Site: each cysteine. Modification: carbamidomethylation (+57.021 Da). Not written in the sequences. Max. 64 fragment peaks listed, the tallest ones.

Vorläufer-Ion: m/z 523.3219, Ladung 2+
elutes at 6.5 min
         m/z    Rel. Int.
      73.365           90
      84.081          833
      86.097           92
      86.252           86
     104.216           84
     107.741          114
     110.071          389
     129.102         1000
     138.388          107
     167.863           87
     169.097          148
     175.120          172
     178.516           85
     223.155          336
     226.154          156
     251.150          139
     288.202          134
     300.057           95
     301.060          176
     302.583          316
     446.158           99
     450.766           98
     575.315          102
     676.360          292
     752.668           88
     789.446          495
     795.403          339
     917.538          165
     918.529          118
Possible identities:
#1 KKLTSAELR [secure, 99%]
PTMs: none
Elemental formula: C45H84N14O14
Calculated monoisotopic mass: 1044.6291 Da
Precursor mass error: +0.1 ppm
Explained intensity: 37%
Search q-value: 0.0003
From protein: ABC transporter domain-containing protein (ASPBRDRAFT_29354, A0A1L9UKX1)
Observed mass: 1044.629 Da
Stretches of unproven order: S5-E7
Peak annotations: 84.081 Imm-K-NH3, 789.446 y7, 676.360 y6, 175.120 y1, 917.538 y8, 288.202 y2, 575.315 y5, 450.766 y8-NH3^2, 86.097 Imm-L/I

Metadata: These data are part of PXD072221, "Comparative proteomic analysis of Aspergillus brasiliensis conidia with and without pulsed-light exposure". Species of origin: Aspergillus brasiliensis CBS 101740. Digestion protease: trypsin. Acquisition instrument: Q Exactive HF.